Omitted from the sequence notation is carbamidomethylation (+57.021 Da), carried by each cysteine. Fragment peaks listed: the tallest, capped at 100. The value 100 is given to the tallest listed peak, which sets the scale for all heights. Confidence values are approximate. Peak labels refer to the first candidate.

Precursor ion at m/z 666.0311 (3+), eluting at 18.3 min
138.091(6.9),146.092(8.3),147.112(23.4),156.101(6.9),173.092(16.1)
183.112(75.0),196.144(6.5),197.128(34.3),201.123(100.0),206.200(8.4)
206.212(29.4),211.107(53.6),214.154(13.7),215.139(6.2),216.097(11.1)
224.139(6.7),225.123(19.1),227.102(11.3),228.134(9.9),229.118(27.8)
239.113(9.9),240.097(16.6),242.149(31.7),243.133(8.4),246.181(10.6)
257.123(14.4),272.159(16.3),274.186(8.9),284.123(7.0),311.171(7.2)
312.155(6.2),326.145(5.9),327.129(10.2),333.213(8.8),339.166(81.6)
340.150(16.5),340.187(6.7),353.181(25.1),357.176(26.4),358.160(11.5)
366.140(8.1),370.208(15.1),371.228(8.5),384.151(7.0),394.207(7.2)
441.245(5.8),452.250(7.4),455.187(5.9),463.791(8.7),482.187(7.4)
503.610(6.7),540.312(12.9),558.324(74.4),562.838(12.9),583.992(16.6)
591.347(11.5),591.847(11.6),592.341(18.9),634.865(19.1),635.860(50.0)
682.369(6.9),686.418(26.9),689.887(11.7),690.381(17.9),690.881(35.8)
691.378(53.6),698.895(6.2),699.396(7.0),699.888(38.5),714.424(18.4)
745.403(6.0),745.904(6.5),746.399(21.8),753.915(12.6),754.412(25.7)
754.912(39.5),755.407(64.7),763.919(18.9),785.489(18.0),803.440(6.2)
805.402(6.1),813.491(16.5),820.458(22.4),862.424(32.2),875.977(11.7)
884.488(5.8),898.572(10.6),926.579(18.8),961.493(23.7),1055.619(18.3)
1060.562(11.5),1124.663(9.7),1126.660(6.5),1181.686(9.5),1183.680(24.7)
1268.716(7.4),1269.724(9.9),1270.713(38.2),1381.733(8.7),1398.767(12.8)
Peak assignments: y1 (147.112); a2 (201.123); b2-H2O (211.107); int QL-CO (214.154); int EL-CO (215.139); int QS (216.097); int EL-H2O (225.123); int VQ (228.134); b2 (229.118); int QL (242.149); int EL (243.133); y2 (246.181); int QQ (257.123); y3 (333.213); b3-H2O (339.166); b3-NH3 (340.150); b3 (357.176); int QLQ (370.208); b4-H2O (452.250); y9++ (463.791); y6-H2O (540.312); y6 (558.324); y12++ (592.341); y13++ (635.860); y14-H2O++ (690.881); y14-NH3++ (691.378); y14++ (699.888); y7 (714.424); y15-H2O++ (754.912); y15-NH3++ (755.407); y15++ (763.919); y8 (813.491); y16++ (820.458); y17-NH3++ (875.977); y17++ (884.488); y9 (926.579); y10 (1055.619); y11 (1126.660); y12 (1183.680); y13 (1270.713); y14-NH3 (1381.733); y14 (1398.767)
Sequences that fit:
1. Q[Deamidated]VQLQQSGAELVRPGASVK 99%
PTMs: deamidation on Q1 | Mass error: -1.7 ppm | Matched intensity: 59% | Cleavages seen: 15 of 18 | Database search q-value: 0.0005 | Observed mass: 1995.071 Da | Residues whose order the peaks leave open: Q1-V2, P14-A16

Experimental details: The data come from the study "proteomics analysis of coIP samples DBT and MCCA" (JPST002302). The biological material was derived from Mus musculus. Recorded for this sample: genotype: wild type; treatment: IgG control pull-down. Protease used: trypsin. The fragmentation method was HCD, and the measurements were made on Q Exactive.